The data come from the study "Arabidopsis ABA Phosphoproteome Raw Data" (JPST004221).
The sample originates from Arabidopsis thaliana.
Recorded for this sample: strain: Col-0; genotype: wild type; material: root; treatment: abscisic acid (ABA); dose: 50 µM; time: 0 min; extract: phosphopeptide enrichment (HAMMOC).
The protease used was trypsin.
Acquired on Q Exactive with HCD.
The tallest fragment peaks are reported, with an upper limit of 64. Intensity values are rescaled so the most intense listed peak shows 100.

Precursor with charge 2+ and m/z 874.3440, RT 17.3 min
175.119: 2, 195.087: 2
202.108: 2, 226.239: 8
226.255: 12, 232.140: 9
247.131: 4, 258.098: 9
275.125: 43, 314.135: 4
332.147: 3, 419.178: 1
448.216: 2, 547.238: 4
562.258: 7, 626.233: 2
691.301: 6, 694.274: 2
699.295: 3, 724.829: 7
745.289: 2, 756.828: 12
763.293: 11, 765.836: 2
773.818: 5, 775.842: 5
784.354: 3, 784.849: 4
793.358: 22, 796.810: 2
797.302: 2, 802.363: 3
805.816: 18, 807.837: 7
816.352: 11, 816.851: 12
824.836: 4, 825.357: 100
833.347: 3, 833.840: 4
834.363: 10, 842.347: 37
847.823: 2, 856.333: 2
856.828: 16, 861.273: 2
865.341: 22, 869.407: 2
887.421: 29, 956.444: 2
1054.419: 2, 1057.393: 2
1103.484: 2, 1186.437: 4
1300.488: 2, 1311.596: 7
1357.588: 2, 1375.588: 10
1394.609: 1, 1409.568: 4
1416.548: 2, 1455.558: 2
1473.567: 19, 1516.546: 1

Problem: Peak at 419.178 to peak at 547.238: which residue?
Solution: Subtraction gives 128.060, which matches the residue mass of glutamine (Q) (128.059).

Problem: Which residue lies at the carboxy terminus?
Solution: The residue is arginine (R).

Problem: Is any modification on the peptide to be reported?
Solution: Yes, oxidation on M6 and phosphorylation on S7.

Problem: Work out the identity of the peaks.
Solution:
175.119 → y1
195.087 → internal-HG
232.140 → y2
247.131 → a2
275.125 → b2
314.135 → b3-H2O
332.147 → b3
419.178 → b4
448.216 → y4
547.238 → b5
562.258 → y5
691.301 → y6
694.274 → b6
756.828 → y14-H3PO4^2
763.293 → b7-H3PO4
773.818 → y14-CH4SO^2
796.810 → y14-H2O^2
797.302 → y14-NH3^2
805.816 → y14^2
825.357 → parent-H3PO4^2
842.347 → parent-CH4SO^2
861.273 → b7
865.341 → parent-H2O^2
869.407 → y8-H2O
887.421 → y8
956.444 → y9-H3PO4
1054.419 → y9
1057.393 → b9
1103.484 → y10-H3PO4
1186.437 → b10
1300.488 → b11
1375.588 → y13-H3PO4
1409.568 → y13-CH4SO
1416.548 → y12
1455.558 → y13-H2O
1473.567 → y13
1516.546 → b13

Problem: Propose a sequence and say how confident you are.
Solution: HHGSQM[Oxidation]S[Phospho]PVENSEGR
Estimated probability: 99%